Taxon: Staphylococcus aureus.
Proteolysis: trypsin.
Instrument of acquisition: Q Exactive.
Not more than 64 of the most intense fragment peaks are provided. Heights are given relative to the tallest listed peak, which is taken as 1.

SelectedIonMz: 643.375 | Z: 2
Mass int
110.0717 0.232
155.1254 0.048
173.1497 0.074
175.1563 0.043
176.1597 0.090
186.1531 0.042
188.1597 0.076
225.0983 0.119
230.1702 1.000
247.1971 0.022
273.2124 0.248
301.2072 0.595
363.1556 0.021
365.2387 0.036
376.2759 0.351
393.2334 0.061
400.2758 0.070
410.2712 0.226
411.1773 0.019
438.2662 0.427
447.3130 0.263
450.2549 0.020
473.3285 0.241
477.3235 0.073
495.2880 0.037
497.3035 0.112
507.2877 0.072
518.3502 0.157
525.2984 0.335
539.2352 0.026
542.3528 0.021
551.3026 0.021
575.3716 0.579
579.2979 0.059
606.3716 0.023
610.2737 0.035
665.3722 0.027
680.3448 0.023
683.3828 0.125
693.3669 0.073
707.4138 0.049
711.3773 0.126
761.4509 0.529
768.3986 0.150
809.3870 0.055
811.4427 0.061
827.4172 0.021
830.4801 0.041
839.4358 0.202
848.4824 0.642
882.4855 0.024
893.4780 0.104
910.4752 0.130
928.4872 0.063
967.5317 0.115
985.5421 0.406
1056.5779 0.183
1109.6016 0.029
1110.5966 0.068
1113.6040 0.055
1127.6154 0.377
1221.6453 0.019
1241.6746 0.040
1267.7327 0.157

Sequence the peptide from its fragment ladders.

The precursor has m/z 643.375 and charge 2+, which gives a neutral mass of 1284.735 Da.

y series, C-terminal end first, starting from the mass of water plus a proton (19.018):
y1 376.2759: +357.2581 = K(+229.16)
y2 447.3130: +71.0371 = A
y3 518.3502: +71.0372 = A
y4 575.3716: +57.0214 = G
y5 761.4509: +186.0793 = W
y6 848.4824: +87.0315 = S
y7 985.5421: +137.0597 = H
From the final y ion to the whole peptide (MH+): 300.20 = A with the terminal +229.16

b ions read from the N-terminal end; the starting point is a proton (1.007):
b1 301.2072: +300.1999 = A with the terminal +229.16
b2 438.2662: +137.0590 = H
b3 525.2984: +87.0322 = S
b4 711.3773: +186.0789 = W
b5 768.3986: +57.0213 = G
b6 839.4358: +71.0372 = A
b7 910.4752: +71.0394 = A
Gap between the last b ion and the whole peptide (MH+, less water): 357.26 = K(+229.16)

Assigned peptide [TMT6plex]-AHSWGAAK[TMT6plex], theoretical mass 1284.734 Da.

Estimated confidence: secure, 99%
Marked peaks: 110.0717 = immonium H | 225.0983 = internal HS | 230.1702 = cleaved tag | 273.2124 = a(1)+ | 301.2072 = b(1)+ | 376.2759 = y(1)+ | 410.2712 = a(2)+ | 411.1773 = internal HSW | 438.2662 = b(2)+ | 447.3130 = y(2)+ | 497.3035 = a(3)+ | 507.2877 = b(3)-H2O+ | 518.3502 = y(3)+ | 525.2984 = b(3)+ | 575.3716 = y(4)+ | 683.3828 = a(4)+ | 693.3669 = b(4)-H2O+ | 711.3773 = b(4)+ | 761.4509 = y(5)+ | 768.3986 = b(5)+ | 811.4427 = a(6)+ | 830.4801 = y(6)-H2O+ | 839.4358 = b(6)+ | 848.4824 = y(6)+ | 910.4752 = b(7)+ | 967.5317 = y(7)-H2O+ | 985.5421 = y(7)+